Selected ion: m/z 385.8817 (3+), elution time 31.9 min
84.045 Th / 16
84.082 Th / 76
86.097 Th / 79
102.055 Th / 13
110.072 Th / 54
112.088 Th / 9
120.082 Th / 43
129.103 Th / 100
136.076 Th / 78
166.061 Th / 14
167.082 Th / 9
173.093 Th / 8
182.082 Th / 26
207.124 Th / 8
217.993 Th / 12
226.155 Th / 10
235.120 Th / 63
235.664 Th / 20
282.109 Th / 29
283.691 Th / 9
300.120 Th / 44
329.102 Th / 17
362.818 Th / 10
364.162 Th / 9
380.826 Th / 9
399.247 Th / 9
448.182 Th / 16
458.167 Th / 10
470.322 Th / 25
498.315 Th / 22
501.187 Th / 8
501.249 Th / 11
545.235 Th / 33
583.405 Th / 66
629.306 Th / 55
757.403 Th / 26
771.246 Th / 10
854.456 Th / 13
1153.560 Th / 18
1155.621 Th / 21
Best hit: RKNVIPHEY
Confidence: 0.99
Modified residues: none; Backbone bonds with an ion: 5 of 8; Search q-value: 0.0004; Measured neutral mass: 1154.623 Da
Annotated peaks:
  182.082 y1+ +Y
  448.182 y3+ +HE
  545.235 y4+ +P
  399.247 b3+ +RKN
  498.315 b4+ +V
  470.322 a4+
  1155.621 p+
  364.162 internal-PHE
  84.045 immonium E-H2O
  84.082 immonium K-NH3
  86.097 immonium L/I
  102.055 immonium E
  110.072 immonium H
  112.088 immonium R-NH3
  136.076 immonium Y
Looks chimeric with: PSDPKQYRY [z=3] - b3+ 300.120, y3+ 501.249, y4+ 629.306, y5+ 757.403, y6+ 854.456

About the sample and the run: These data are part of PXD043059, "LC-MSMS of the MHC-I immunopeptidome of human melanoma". The sample is from Homo sapiens. Conditions of this sample: extract: MHC class I immunoprecipitated peptides. Digestion protocol: none (no protease). The measurements were made on orbitrap.